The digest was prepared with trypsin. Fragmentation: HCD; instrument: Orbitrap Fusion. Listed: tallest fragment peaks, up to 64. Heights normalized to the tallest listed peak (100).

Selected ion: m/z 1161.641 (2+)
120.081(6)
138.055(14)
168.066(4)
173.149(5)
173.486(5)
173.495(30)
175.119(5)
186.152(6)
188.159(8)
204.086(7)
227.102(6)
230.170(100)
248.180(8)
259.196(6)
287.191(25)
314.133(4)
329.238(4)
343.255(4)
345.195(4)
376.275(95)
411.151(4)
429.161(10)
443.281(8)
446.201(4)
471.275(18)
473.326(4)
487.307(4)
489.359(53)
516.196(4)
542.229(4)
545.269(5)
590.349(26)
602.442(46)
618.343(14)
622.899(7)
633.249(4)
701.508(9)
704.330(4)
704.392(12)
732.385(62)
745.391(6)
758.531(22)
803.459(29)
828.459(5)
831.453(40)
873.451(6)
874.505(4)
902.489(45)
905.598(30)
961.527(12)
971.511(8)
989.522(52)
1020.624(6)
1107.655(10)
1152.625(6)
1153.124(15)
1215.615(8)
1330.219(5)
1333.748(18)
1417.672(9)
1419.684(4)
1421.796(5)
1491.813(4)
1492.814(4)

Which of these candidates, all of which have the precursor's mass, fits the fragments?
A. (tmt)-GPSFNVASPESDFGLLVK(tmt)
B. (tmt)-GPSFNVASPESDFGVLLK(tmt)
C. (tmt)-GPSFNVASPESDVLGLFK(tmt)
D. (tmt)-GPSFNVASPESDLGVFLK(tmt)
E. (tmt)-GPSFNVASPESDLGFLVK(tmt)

(tmt)-GPSFNVASPESDFGVLLK(tmt), candidate B. Series b and y, matched ions: 17 for A, 19 for B, 15 for C, 16 for D and 15 for E.

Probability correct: 0.99
Annotation: Imm-F at 120.081, int PE at 227.102, intact tag at 230.170, a_1 at 259.196, b_1 at 287.191, int SPE at 314.133, y_1 at 376.275, int PESD at 429.161, a_3 at 443.281, int PSFN at 446.201, b_3 at 471.275, y_2 at 489.359, int PSFNV at 545.269, a_4 at 590.349, y_3 at 602.442, b_4 at 618.343, int PESDFG at 633.249, y_4 at 701.508, a_5 at 704.392, b_5 at 732.385, y_5 at 758.531, a_6 at 803.459, b_6 at 831.453, b_7 at 902.489, y_6 at 905.598, a_8 at 961.527, b_8-18 at 971.511, b_8 at 989.522, y_7 at 1020.624, y_8 at 1107.655, p-18^2 at 1152.625, p-17^2 at 1153.124, b_10 at 1215.615, y_10 at 1333.748, b_12 at 1417.672, y_12 at 1491.813, y_12+i at 1492.814